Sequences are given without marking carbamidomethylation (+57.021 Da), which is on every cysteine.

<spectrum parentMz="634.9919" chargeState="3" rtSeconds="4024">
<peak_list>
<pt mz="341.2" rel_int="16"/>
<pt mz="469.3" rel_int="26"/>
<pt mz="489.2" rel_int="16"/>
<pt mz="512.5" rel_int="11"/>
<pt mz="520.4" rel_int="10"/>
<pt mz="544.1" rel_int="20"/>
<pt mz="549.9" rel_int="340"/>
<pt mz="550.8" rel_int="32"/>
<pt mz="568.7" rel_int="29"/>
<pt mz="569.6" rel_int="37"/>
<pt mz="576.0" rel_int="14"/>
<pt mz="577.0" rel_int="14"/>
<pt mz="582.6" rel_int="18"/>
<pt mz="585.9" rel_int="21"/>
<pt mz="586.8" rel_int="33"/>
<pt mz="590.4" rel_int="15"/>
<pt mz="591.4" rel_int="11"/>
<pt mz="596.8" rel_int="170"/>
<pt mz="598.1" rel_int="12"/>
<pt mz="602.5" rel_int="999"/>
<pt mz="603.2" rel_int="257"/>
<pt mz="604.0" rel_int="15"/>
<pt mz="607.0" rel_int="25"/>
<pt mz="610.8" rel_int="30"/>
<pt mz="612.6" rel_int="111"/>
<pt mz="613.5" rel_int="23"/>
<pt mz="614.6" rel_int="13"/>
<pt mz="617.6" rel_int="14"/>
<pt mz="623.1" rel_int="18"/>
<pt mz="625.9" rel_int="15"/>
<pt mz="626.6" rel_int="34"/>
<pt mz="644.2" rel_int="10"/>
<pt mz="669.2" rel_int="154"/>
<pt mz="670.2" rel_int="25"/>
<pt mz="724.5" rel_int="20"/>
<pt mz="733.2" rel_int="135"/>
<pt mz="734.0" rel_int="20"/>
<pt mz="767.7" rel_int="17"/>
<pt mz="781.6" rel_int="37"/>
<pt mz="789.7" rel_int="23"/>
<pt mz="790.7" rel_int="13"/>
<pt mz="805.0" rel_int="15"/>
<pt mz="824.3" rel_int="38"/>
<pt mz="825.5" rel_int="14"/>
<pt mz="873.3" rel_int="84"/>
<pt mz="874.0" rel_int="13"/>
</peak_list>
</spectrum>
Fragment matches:
549.9: y(16)-H3PO4+++
602.5: parent-H3PO4+++
603.2: y(12)-H2O++
607.0: b(12)++
612.6: y(12)++
669.2: y(13)++ or b(7)-H3PO4
733.2: y(14)++
789.7: y(15)++
873.3: y(16)++
Putative peptide: TGS(ph)LQLSSTSIGTSSLKR
P(correct): 0.75
Alternatives: T(ph)GSLQLSSTSIGTSSLKR (0.15); anything else (0.10)
These differ only in where the modification sits.
Protein: Cordon-bleu protein-like 1 (Cobll1, Q3UMF0) | Species: Mus musculus | Precursor neutral mass: 1901.954 Da

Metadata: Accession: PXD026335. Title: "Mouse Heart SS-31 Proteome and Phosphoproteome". The sample derives from Mus musculus. Conditions of this sample: material: heart; extract: phosphopeptide enrichment (Fe-IMAC); method: LTQ Orbitrap Velos, CID ion trap MS/MS. Peptides were generated by digestion with trypsin. The fragmentation method was CID. Low-resolution MS/MS; allow 0.5 m/z on fragment masses.